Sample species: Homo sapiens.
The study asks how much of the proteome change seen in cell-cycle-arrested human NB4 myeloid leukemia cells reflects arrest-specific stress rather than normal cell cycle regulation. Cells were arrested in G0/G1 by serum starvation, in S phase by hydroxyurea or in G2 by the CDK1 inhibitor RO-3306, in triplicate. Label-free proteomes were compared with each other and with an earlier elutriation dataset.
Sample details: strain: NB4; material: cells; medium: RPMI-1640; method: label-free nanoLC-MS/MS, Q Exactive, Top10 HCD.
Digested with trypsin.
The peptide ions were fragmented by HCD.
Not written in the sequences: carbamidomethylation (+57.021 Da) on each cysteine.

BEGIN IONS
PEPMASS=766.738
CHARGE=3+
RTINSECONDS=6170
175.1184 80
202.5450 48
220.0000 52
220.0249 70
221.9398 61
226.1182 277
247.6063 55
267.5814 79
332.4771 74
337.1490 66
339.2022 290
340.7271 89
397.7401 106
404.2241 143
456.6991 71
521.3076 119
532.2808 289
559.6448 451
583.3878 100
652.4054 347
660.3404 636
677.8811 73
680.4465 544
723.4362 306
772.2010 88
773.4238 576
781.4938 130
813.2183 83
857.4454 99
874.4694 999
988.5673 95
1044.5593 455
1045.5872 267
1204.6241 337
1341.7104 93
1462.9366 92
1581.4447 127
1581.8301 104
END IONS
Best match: [Carbamyl]-EPQLSLLAAQCGLTLQQTQR
Certainty: highly likely
Competing matches: -
Molecular formula: C96H164N30O33S | Monoisotopic mass: 2297.1798 Da | Intensity explained: 47% | Bond coverage: 6 of 19 | Source protein: Ceramide synthase 4 (CERS4, Q9HA82) | Position in protein: 97-116 | Species: Homo sapiens | Observed mass: 2297.192 Da
Fragment annotation: y1 +R at 175.1184, y3 +TQ at 404.2241, y4 +Q at 532.2808, y5 +Q at 660.3404, y6 +L at 773.4238, y7 +T at 874.4694, y7-17 at 857.4454, int. PQ at 226.1182, int. PQL at 339.2022, int. PQLSLL at 652.4054